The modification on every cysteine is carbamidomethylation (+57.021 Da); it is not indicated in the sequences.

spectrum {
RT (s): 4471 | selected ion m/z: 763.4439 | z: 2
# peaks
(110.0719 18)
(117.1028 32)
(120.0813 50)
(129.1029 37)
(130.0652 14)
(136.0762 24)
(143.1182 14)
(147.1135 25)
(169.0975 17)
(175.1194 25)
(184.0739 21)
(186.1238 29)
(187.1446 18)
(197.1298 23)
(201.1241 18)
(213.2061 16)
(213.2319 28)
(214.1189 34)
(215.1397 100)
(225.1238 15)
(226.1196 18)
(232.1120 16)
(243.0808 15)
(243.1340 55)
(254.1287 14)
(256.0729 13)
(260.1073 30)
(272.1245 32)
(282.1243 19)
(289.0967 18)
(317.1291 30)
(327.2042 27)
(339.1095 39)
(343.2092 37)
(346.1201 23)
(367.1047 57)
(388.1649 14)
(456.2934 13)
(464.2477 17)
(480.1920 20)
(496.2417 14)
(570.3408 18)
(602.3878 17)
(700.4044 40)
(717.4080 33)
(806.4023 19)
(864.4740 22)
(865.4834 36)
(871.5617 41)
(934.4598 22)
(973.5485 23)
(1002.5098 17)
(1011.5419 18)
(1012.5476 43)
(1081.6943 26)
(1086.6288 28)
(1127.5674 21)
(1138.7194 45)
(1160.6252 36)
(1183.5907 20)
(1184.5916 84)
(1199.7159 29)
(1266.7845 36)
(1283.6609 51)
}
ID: VCGAGPIGLVSLLAAK (confident, 99%)
Calculated mass: 1524.8698 Da
Precursor error: +2.3 ppm
Cleavages seen: 8 of 15
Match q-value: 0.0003
Source protein: Sorbitol dehydrogenase (sord, F1Q713)
Position in protein: 174-189
Precursor neutral mass: 1524.873 Da
Cleavage: one end was not made by the enzyme
Residues whose order the peaks leave open: V1-C2, P6-I7, G8-V10, L12-A15
Fragment ions: 129.10 is y(1)-H2O | 147.11 is y(1) | 201.12 is y(2)-NH3 | 232.11 is a(2) | 260.11 is b(2) | 317.13 is b(3) | 388.16 is b(4) | 602.39 is y(6) | 871.56 is y(9) | 1011.54 is b(11) | 1081.69 is y(11) | 1138.72 is y(12) | 1266.78 is y(14)

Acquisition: Taxonomy: Danio rerio. The sample: material: gastrointestinal tract. The proteins were cleaved with trypsin. The mass spectrometer used was Q Exactive HF, with HCD as the fragmentation method.